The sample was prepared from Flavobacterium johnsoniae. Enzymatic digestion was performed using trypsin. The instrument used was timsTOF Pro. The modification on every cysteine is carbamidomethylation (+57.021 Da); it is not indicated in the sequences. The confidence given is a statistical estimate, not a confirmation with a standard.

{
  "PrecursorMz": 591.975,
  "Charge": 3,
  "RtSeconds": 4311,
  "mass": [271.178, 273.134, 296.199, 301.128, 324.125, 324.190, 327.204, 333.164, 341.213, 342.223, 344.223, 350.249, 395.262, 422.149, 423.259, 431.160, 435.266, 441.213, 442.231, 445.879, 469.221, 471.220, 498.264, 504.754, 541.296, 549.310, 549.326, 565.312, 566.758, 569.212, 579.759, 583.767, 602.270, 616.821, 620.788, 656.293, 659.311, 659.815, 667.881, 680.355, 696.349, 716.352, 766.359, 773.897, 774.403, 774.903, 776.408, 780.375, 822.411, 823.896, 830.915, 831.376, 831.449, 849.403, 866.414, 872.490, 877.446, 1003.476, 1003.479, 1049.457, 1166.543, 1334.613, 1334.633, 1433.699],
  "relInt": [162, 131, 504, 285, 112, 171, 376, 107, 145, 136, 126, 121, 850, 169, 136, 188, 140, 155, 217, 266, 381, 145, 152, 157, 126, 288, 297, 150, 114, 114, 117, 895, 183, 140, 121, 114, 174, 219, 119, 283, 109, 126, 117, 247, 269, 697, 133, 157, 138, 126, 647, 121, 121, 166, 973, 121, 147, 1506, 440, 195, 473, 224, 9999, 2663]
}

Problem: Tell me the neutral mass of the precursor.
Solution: Taking the proton mass 1.00728 off the m/z and then multiplying by 3 gives 1772.903 Da.

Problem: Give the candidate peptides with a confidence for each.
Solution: LNIVPAYHGEMNFLR (0.99)

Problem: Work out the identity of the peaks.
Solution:
271.18 y2-NH3
273.13 int YH-CO
301.13 int YH
324.19 b3-NH3
327.20 int NIV
341.21 b3
423.26 b4-NH3
435.27 y3
469.22 int PAYH
549.31 y4
583.77 y9(2+)
659.31 y11-NH3(2+)
659.82 y11-NH3(2+)+i
680.36 y5
773.90 y13(2+)
774.40 y13(2+)+i
822.41 y14-NH3(2+)
830.92 y14(2+)
849.40 y7-NH3
866.41 y7
1003.48 y8
1166.54 y9
1334.63 y11
1433.70 y12

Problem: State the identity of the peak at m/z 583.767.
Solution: m/z 583.767 corresponds to y9(2+), i.e. the last 9 residues (YHGEMNFLR), charge 2+.

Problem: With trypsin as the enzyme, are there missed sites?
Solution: No missed sites.